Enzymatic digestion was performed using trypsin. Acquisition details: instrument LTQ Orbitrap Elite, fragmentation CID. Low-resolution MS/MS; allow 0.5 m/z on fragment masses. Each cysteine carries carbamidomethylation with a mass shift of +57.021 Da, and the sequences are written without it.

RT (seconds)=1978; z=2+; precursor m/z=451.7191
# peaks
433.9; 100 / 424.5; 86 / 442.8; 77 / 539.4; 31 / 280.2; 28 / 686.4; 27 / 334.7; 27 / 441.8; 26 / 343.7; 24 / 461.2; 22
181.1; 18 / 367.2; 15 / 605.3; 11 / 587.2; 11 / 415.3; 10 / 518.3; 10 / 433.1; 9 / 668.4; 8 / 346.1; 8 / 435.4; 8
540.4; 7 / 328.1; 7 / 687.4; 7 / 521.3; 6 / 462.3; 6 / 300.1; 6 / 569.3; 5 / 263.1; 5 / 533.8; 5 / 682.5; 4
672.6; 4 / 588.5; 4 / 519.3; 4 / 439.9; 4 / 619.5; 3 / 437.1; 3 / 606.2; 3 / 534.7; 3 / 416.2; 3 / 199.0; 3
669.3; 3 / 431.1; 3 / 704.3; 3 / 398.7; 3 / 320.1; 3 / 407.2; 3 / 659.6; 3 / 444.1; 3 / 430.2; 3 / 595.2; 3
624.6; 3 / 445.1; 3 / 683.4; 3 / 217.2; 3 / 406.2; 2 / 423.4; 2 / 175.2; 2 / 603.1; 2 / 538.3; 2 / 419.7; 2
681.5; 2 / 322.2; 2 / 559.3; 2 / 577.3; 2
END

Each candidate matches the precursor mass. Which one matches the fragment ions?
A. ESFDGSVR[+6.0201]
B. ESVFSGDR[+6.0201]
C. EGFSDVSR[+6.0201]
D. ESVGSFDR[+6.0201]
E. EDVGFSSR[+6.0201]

A - ESFDGSVR[+6.0201].

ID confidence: very high, 99%
Marked peaks: 181.1 (y(1)+), 199.0 (b(2)-H2O+), 217.2 (b(2)+), 280.2 (y(2)+), 334.7 (y(6)-H2O++), 343.7 (y(6)++), 346.1 (b(3)-H2O+), 367.2 (y(3)+), 424.5 (y(4)+), 442.8 (precursor-H2O++), 461.2 (b(4)-H2O+), 462.3 (b(4)-H2O+ isotope), 518.3 (b(5)-H2O+), 519.3 (b(5)-H2O+ isotope), 521.3 (y(5)-H2O+), 539.4 (y(5)+), 540.4 (y(5)+ isotope), 605.3 (b(6)-H2O+), 606.2 (b(6)-H2O+ isotope), 668.4 (y(6)-H2O+), 686.4 (y(6)+), 687.4 (y(6)+ isotope), 704.3 (b(7)-H2O+)